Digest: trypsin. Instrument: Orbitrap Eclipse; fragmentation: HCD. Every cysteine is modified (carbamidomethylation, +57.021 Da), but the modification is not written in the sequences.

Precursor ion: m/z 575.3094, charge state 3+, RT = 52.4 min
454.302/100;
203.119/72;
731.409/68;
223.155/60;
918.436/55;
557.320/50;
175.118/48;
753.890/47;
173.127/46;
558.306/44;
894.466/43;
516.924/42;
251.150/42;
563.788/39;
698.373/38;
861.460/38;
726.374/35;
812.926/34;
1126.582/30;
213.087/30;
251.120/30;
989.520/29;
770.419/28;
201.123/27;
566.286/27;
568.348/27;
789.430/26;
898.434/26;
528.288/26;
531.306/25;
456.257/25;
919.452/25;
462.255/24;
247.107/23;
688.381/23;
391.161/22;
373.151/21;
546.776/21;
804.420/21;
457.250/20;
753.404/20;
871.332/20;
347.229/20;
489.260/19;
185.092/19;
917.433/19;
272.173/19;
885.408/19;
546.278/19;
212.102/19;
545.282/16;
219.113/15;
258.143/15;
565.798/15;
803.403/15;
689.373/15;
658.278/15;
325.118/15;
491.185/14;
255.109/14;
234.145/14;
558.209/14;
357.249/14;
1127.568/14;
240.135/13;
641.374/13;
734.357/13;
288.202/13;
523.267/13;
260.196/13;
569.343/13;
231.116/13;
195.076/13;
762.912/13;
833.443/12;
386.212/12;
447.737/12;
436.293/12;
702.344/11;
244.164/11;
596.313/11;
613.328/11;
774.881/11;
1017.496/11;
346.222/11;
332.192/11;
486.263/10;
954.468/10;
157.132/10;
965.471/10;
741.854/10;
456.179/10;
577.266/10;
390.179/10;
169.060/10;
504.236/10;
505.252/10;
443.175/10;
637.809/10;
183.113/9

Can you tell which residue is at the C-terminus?
R, arginine.

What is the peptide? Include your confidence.
VTQGLVHQGYLAANPR (confident, 99%)

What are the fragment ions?
175.118 y1
272.173 y2
386.212 y3
457.250 y4
528.288 y5
641.374 y6
804.420 y7
861.460 y8
989.520 y9
1126.582 y10
563.788 y10++
613.328 y11++
698.373 y13++
812.926 y15++
201.123 b2
753.890 y14-NH3++
183.113 b2-H2O
173.127 a2

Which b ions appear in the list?
b2.

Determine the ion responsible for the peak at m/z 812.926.
You are looking at y15++ at m/z 812.926, which corresponds to the last 15 residues (TQGLVHQGYLAANPR), charge 2+.